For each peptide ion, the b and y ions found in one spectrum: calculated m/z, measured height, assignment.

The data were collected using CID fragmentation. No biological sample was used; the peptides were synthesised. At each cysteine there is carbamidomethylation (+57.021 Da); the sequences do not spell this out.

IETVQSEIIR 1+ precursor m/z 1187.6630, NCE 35
(945.536 100) y8
(401.287 8) y3
(844.489 8) y7
(617.362 5) y5
(787.383 4) b7
(900.467 4) b8
(745.420 3) y6
(530.330 3) y4
(571.309 2) b5
(658.341 2) b6
(1074.579 2) y9
(1013.551 2) b9
(443.250 1) b4
(344.182 1) b3

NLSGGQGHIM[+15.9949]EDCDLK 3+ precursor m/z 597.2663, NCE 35
(781.832 100) y14^2
(738.316 24) y13^2
(228.134 6) b2
(709.806 3) y12^2
(765.801 3) b14^2
(588.755 2) y9^2
(315.166 2) b3
(617.266 1) y10^2
(260.197 1) y2
(535.254 1) y4
(520.225 1) y8^2
(506.237 1) b10^2
(838.374 1) y15^2
(681.295 1) y11^2
(822.343 1) b15^2
(779.324 1) y6
(628.272 1) b12^2
(570.759 1) b11^2
(557.268 1) b6
(372.188 1) b4
(926.359 1) y7
(429.209 1) b5
(708.288 1) b13^2
(650.281 1) y5
(390.166 1) y6^2
(1039.443 1) y8
(375.224 1) y3
(751.348 1) b8
(268.131 1) y4^2
(614.289 1) b7
(376.178 1) b8^2
(864.432 1) b9
(1233.524 1) y10
(188.116 1) y3^2

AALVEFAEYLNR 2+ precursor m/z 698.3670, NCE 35
(1041.500 100) y8
(912.457 91) y7
(565.309 90) y4
(765.389 75) y6
(1107.572 61) b10
(831.425 53) b8
(289.162 49) y2
(631.345 45) b6
(402.246 41) y3
(994.488 40) b9
(484.277 29) b5
(1140.568 25) y9
(355.234 24) b4
(256.166 20) b3
(570.788 10) y9^2
(1221.615 9) b11
(456.732 8) y7^2
(702.382 7) b7
(1253.652 2) y10
(521.254 2) y8^2
(662.848 1) y11^2
(694.352 1) y5
(383.198 1) y6^2

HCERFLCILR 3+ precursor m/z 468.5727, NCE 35
(633.826 100) y9^2
(553.811 24) y8^2
(561.318 7) y4
(558.758 7) b8^2
(489.289 6) y7^2
(298.097 4) b2
(615.300 4) b9^2
(502.215 4) b7^2
(401.287 3) y3
(175.119 3) y1
(422.200 3) b6^2
(292.124 2) b4^2
(281.163 2) y4^2
(674.402 2) y5
(821.470 2) y6
(288.203 1) y2
(365.658 1) b5^2
(411.239 1) y6^2
(427.139 1) b3
(337.705 1) y5^2
(843.393 1) b6
(201.147 1) y3^2
(583.241 1) b4
(1116.508 1) b8
(730.309 1) b5
(1003.424 1) b7
(214.073 1) b3^2
(977.571 1) y7

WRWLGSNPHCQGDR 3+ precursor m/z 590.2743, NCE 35
(635.257 100) y5
(900.448 83) b7
(797.852 77) b13^2
(435.188 54) y7^2
(772.315 31) y6
(386.661 30) y6^2
(475.226 23) y4
(564.236 21) y10^2
(713.818 20) y12^2
(869.368 20) y7
(567.783 18) b9^2
(647.799 14) b10^2
(175.119 10) y1
(642.351 9) b4
(711.828 9) b11^2
(786.405 9) b6
(343.188 8) b2
(699.373 8) b5
(499.254 8) b8^2
(347.167 7) y3
(529.267 6) b3
(450.727 6) b7^2
(740.339 5) b12^2
(1134.559 4) b9
(620.778 4) y11^2
(791.868 3) y13^2
(997.500 2) b8
(492.209 2) y8^2
(350.190 2) b5^2
(318.132 2) y5^2
(290.146 1) y2
(983.411 1) y8
(265.137 1) b3^2
(1127.465 1) y10
(238.117 1) y4^2
(1070.443 1) y9
(172.097 1) b2^2
(174.087 1) y3^2

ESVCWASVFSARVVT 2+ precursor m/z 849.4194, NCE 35
(740.356 100) b13^2
(779.441 59) y7
(789.890 58) b14^2
(632.373 44) y6
(965.541 36) y9
(691.848 25) y12^2
(1036.579 22) y10
(690.822 22) b12^2
(474.303 21) y4
(545.341 17) y5
(1222.658 15) y11
(1380.636 14) b12
(1479.705 13) b13
(878.509 13) y8
(733.297 12) b6
(919.398 11) b8
(1066.466 8) b9
(1382.688 8) y12
(1153.498 6) b10
(662.260 5) b5
(1224.535 4) b11
(476.181 4) b4
(318.202 4) y3
(316.150 4) b3
(483.274 2) y9^2
(611.833 2) y11^2
(1481.757 1) y13
(390.224 1) y7^2
(1578.773 1) b14
(1568.789 1) y14

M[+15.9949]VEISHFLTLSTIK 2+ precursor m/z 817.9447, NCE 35
(1146.652 100) y10
(1059.620 67) y9
(694.893 57) y12^2
(1259.736 44) y11
(922.561 39) y8
(775.492 35) y7
(1388.778 29) y12
(376.154 27) b3
(662.408 24) y6
(713.329 23) b6
(973.481 21) b8
(860.397 20) b7
(744.427 18) y13^2
(448.277 18) y4
(1074.529 16) b9
(630.372 15) y11^2
(1187.613 14) b10
(561.361 13) y5
(594.310 10) b10^2
(576.270 9) b5
(1274.645 8) b11
(1487.847 8) y13
(573.830 8) y10^2
(1488.777 8) b13
(489.238 8) b4
(537.768 7) b9^2
(361.245 6) y3
(688.350 6) b12^2
(1375.693 6) b12
(430.702 4) b7^2
(530.313 3) y9^2
(260.197 3) y2
(247.111 3) b2
(388.250 2) y7^2
(487.244 2) b8^2